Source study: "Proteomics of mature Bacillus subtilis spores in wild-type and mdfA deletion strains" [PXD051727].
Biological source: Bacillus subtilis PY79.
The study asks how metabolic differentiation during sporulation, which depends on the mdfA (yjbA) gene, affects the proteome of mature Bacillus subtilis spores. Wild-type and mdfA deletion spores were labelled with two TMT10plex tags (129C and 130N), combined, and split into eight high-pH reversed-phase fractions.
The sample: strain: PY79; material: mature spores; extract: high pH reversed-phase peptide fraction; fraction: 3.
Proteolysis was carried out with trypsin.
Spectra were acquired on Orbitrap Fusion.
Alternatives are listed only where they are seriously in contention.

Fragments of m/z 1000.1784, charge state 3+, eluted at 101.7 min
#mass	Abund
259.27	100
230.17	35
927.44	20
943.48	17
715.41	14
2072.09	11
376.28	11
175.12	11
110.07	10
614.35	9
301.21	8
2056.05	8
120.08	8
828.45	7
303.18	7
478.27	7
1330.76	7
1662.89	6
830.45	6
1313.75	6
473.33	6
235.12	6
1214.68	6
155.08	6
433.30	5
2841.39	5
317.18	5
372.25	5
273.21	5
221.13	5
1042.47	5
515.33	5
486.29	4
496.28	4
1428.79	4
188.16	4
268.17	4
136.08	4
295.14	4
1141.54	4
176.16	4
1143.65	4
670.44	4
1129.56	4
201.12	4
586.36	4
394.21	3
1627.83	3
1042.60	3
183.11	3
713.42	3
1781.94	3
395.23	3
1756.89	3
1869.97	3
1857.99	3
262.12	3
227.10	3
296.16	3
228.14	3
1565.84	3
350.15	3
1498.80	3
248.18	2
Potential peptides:
  [TMT6plex]-AANQVDDWIEEK[TMT6plex]VDYAFNEQR	0.90
Error: +8.7 ppm | Backbone bonds with an ion: 16 of 20 | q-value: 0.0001 | Protein: Protein-arginine kinase (mcsB, P37570) | Protein positions: 141-161 | Taxon: Bacillus subtilis | Precursor neutral mass: 2997.513 Da
Ions assigned:
  120.08 imm. F
  136.08 imm. Y
  175.12 y1
  230.17 whole tag
  273.21 a1
  301.21 b1
  303.18 y2
  372.25 b2
  486.29 b3
  586.36 a4
  614.35 b4
  713.42 b5
  828.45 b6
  927.44 y7
  943.48 b7
  1042.47 y8
  1129.56 b8
  1141.54 y9
  1498.80 y10
  1627.83 y11
  1756.89 y12
  1857.99 b12
  1869.97 y13
  2056.05 y14
  2072.09 b14